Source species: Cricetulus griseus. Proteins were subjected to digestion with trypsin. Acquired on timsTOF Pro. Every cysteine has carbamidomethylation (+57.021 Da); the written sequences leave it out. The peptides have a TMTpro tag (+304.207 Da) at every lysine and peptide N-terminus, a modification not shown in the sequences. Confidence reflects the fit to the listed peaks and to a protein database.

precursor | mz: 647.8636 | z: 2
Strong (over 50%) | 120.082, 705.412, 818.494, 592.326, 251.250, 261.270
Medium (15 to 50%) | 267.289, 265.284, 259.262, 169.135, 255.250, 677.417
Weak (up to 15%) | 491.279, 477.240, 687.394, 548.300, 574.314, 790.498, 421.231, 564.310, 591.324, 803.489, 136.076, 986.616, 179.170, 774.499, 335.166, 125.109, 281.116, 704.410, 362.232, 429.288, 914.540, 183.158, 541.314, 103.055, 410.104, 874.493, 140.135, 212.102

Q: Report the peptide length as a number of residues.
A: Its length is 9 residues.

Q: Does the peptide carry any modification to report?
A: No reportable modification.

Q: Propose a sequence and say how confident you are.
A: GETILPVFD 0.98

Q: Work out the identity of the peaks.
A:
| m/z | ion |
|---|---|
| 281.116 | y2 |
| 477.240 | y4 |
| 362.232 | b1 |
| 491.279 | b2 |
| 592.326 | b3 |
| 705.412 | b4 |
| 818.494 | b5 |
| 574.314 | b3-H2O |
| 687.394 | b4-H2O |
| 677.417 | a4 |
| 790.498 | a5 |
| 120.082 | imm. F |

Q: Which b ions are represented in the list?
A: b1, b2, b3, b4 and b5.

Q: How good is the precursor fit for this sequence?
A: The calculated value is m/z 647.8643, and the resulting error is -1.1 ppm.

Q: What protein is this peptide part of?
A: Tropomodulin 3 (Tmod3, A0A8C2M4F0), residues 170 to 178 (other genes whose proteins hold it: 1).

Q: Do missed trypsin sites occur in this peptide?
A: No site was missed.